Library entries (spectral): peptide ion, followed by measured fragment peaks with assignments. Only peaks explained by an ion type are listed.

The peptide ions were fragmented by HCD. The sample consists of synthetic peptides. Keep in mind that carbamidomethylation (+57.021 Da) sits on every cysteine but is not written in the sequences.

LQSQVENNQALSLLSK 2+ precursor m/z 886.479
101.07 70 imm(Q)
129.10 124 y1-H2O
147.11 143 y1
183.11 70 int LS-H2O
198.09 79 int QS-H2O
201.12 72 int LS
216.10 568 int QS
216.13 85 y2-H2O
225.12 383 b2-NH3
234.14 608 y2
242.15 999 b2
296.20 90 int LSL-H2O
311.17 130 b3-H2O
314.21 81 int LSL
315.17 266 int SQV
329.18 233 b3
344.15 115 int QSQ
347.23 481 y3
428.19 68 int NNQA
439.23 146 b4-H2O
457.24 128 b4
460.31 215 y4
547.34 629 y5
556.31 109 b5
660.43 349 y6
731.46 374 y7
859.53 138 y8
973.57 206 y9
1087.61 404 y10
1198.65 126 y11-H2O
1199.63 127 y11-NH3
1216.65 794 y11
1315.72 420 y12
1443.78 87 y13
1513.80 81 y14-NH3
1530.81 384 y14
Est. probability: 0.99

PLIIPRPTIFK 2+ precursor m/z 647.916
120.08 73 imm(F)
129.10 82 y1-H2O
130.09 54 y1-NH3
147.11 153 y1
183.15 396 a2
199.18 22 int LI-CO
211.14 685 b2
227.18 19 int LI
276.17 24 y2-H2O
294.18 179 y2
324.23 692 b3
407.26 13 y3
409.32 121 a4
429.76 12 y7++
437.31 212 b4
501.33 47 b9++
542.85 183 y9++
574.86 69 b10++
599.39 143 y10++
605.36 31 y5
638.91 28 prec-H2O++
639.41 49 prec-NH3++
690.47 24 b6
712.41 20 int PRPTIF
761.47 18 y6
840.51 27 y7-H2O
841.50 35 y7-NH3
858.52 999 y7
954.57 18 y8-NH3
971.60 378 y8
1001.65 200 b9
1067.66 16 y9-NH3
1084.69 537 y9
1120.72 27 a10
1148.72 157 b10
1197.77 102 y10
Est. probability: 0.99

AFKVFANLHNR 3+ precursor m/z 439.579
110.07 69 imm(H)
120.08 556 imm(F)
175.12 109 y1
191.12 707 a2
213.61 160 y3++
219.11 174 b2
219.15 122 int VF-CO
228.17 48 int KV
247.14 102 int VF
270.16 87 y4++
276.17 120 int FK
289.16 223 y2
318.18 49 int VFA
327.18 99 y5++
333.16 47 int FAN
347.21 37 b3
362.70 213 y6++
366.88 399 y9+++
375.24 41 int FKV
415.90 338 y10+++
426.22 588 y3
427.72 75 y7-NH3++
433.90 187 prec-NH3+++
436.23 709 y7++
446.28 152 b4
477.25 121 y8-NH3++
485.76 738 y8++
539.30 172 y4
541.30 198 y9-NH3++
549.81 999 y9++
593.34 49 b5
623.35 122 y10++
653.35 266 y5
707.35 38 y6-NH3
724.39 350 y6
778.43 55 b7
871.45 370 y7
970.52 123 y8
Est. probability: 0.99

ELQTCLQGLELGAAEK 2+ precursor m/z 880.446
101.07 408 imm(Q)
129.10 178 y1-H2O
147.11 206 y1
212.10 197 int QT-H2O
215.14 509 a2
225.12 293 b2-H2O
230.11 170 int QT
243.13 196 b2
262.09 174 int TC
276.16 157 y2
347.19 352 y3
353.18 601 b3-H2O
371.19 346 b3
418.22 187 y4
454.23 221 b4-H2O
475.25 628 y5
588.34 473 y6
717.38 381 y7
750.38 267 y14-H2O++
830.46 188 y8
887.48 999 y9
997.55 140 y10-H2O
998.51 511 y10-NH3
1015.54 419 y10
1128.63 408 y11
1288.64 348 y12
1389.70 549 y13
Est. probability: 0.99

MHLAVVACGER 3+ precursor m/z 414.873
110.07 414 imm(H)
112.09 55 imm(R-NH3)
133.04 212 imm(C(cam))
143.12 57 int AV-CO
158.09 184 y1-NH3
159.08 67 int GE-CO
171.11 38 int AV
175.12 583 y1
185.13 38 int LA
187.07 65 int GE
190.06 39 int CG-CO
204.08 52 int AC-CO
218.06 94 int CG
223.15 45 int HL-CO
232.07 58 int AC
241.11 83 a2
251.15 151 int HL
261.11 64 y4++
269.10 999 b2
286.15 53 y2-H2O
287.13 117 y2-NH3
289.10 35 int ACG
322.19 102 int HLA
344.15 120 y3-NH3
347.10 90 int CGE
361.18 502 y3
364.18 49 b3-H2O
382.19 819 b3
421.26 91 int HLAV
425.23 38 a4
453.23 638 b4
503.20 36 y4-H2O
504.19 142 y4-NH3
521.21 686 y4
524.30 134 a5
552.29 352 b5
575.22 44 y5-NH3
592.25 583 y5
651.36 66 b6
691.32 59 y6
Est. probability: 0.99

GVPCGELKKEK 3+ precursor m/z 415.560
129.10 999 a2
130.09 53 y1-NH3
133.04 43 imm(C(cam))
147.11 57 y1
157.10 88 b2
187.07 14 int GE
218.06 52 int CG
230.10 125 int PC-CO
242.19 59 int LK
257.20 44 int KK
258.09 103 int PC
258.14 88 y2-H2O
276.16 68 y2
300.15 13 int GEL
314.21 11 y5-H2O++
315.11 43 int PCG
323.22 22 y5++
347.10 186 int CGE
363.53 33 y9+++
370.28 11 int LKK
386.24 46 y3-H2O
404.25 101 y3
444.15 103 int PCGE
460.19 46 int CGEL
487.26 36 y8-H2O++
487.76 44 y8-NH3++
496.27 74 y8++
499.33 19 int ELKK
514.34 21 y4-H2O
532.35 61 y4
535.79 11 y9-H2O++
544.79 45 y9++
557.24 21 int PCGEL
645.43 39 y5
774.47 11 y6
831.49 63 y7
991.52 71 y8
Est. probability: 0.99